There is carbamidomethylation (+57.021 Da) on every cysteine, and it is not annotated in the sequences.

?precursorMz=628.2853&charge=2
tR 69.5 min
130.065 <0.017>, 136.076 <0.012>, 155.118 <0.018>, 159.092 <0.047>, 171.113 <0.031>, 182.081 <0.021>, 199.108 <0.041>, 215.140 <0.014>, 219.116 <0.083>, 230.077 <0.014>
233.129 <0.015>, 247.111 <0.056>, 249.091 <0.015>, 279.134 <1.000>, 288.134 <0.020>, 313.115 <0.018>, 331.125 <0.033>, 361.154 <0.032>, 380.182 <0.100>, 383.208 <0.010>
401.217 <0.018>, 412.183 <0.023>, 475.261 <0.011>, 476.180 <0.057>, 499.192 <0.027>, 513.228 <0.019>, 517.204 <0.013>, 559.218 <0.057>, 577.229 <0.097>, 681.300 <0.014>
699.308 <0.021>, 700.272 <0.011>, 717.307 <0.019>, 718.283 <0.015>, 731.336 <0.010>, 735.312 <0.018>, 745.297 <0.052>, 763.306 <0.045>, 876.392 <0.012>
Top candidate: M[Oxidation]VNDTWITPY (prob. 99%)
Formula: C57H82N12O18S; Error: -2.4 ppm; Explained intensity: 92%; Backbone bonds with an ion: 8 of 9; From protein: Merozoite surface protein MSA180 (PF3D7_1014100, Q8IJQ4); Position in protein: 1288-1297; Measured neutral mass: 1254.556 Da; Specificity: one end was not made by the enzyme; Stretches of unproven order: M1-V2
Annotation: 136.076 [imm. Y], 159.092 [imm. W], 171.113 [internal TP-CO], 182.081 [y1+], 199.108 [internal TP], 215.140 [internal IT], 219.116 [a2+], 230.077 [internal ND], 247.111 [b2+], 279.134 [y2+], 288.134 [internal TW], 313.115 [internal NDT-H2O], 331.125 [internal NDT], 361.154 [b3+], 380.182 [y3+], 383.208 [internal TWI-H2O], 401.217 [internal TWI], 412.183 [b4-CH4SO+], 476.180 [b4+], 513.228 [b5-CH4SO+], 517.204 [internal NDTW], 559.218 [b5-H2O+], 577.229 [b5+], 699.308 [b6-CH4SO+], 735.312 [a6+], 745.297 [b6-H2O+], 763.306 [b6+], 876.392 [b7+]

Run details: The sample was obtained from Plasmodium falciparum 3D7. Conditions of this sample: material: schizonts (in human erythrocytes); extract: anti-HA immunoprecipitate, SDS-PAGE gel band; fraction: gel band I. Digest: trypsin. Spectra were recorded on Orbitrap Fusion Lumos using HCD fragmentation.